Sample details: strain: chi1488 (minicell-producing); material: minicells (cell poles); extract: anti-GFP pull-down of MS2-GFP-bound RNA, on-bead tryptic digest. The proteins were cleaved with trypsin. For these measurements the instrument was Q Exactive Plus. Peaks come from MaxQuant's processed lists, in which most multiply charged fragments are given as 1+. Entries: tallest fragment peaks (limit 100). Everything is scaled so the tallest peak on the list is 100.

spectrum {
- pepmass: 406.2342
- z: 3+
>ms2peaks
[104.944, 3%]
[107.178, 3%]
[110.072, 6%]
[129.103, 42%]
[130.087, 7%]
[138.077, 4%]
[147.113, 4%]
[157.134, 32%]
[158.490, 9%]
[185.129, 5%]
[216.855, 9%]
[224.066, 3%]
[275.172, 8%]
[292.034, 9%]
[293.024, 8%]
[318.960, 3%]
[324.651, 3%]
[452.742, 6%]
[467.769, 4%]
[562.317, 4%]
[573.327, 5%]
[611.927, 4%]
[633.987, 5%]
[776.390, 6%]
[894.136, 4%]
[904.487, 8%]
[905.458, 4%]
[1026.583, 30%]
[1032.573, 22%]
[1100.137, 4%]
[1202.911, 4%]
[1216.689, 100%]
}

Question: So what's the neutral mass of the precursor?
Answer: The expression (m/z − 1.00728) × 3 evaluates to 1215.681 Da.

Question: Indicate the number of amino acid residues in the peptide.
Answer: It has 12 residues.

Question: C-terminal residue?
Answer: K, lysine.

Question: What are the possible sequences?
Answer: {"ALKKEGDSIGAK": 0.99}

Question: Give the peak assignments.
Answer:
ion	m/z
y(1)-H2O	129.10
y(1)-NH3	130.09
y(1)	147.11
a(2)	157.13
b(2)	185.13
y(3)	275.17
y(9)(2+)	452.74
y(11)(2+)	573.33
y(8)	776.39
y(9)	904.49
y(10)	1032.57
precursor	1216.69

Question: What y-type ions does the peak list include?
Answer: y1, y3, y8, y9, y10 and y11.